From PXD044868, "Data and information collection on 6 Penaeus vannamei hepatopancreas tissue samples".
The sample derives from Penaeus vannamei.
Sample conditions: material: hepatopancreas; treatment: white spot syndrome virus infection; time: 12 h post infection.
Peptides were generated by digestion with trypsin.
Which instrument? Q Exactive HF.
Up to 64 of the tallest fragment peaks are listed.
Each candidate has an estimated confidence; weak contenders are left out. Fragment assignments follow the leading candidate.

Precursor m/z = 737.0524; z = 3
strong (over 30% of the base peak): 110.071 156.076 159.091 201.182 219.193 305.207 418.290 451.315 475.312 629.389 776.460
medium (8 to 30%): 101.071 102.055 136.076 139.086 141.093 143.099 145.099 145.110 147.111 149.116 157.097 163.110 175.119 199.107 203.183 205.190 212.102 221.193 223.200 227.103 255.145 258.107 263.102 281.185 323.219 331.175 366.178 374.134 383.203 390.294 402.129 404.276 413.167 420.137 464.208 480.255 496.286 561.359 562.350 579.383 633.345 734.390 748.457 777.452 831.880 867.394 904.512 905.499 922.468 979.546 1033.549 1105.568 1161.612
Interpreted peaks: 156.076 is y1 +H, 255.145 is y2 +V, 383.203 is y3 +Q, 496.286 is y4 +L, 633.345 is y5 +H, 734.390 is y6 +T, 1105.568 is y9 +GWQ, 418.290 is b1 +[+304.2054]-L, 475.312 is b2 +G, 629.389 is b4 +PG, 776.460 is b5 +F, 904.512 is b6 +Q, 1033.549 is b7 +E, 1161.612 is b9 +AG, 366.178 is y3-NH3, 390.294 is a1, 212.102 is int(GPG), 258.107 is int(QE), 480.255 is int(QTHL), 101.071 is Imm-Q, 102.055 is Imm-E, 110.071 is Imm-H, 159.091 is Imm-W
Rank 1: [+304.2054]-LGPGFQEAGWQTHLQVH
Assignment confidence: 0.99
Chemical formula: C94[13C]7H149N28[15N]O27 | Calculated mass: 2208.1383 Da | Precursor mass error: -1.3 ppm | Cleavages seen: 14 of 16 | Protein's organism: Penaeus vannamei | Measured neutral mass: 2208.135 Da | Peptide ends: one end was not made by the enzyme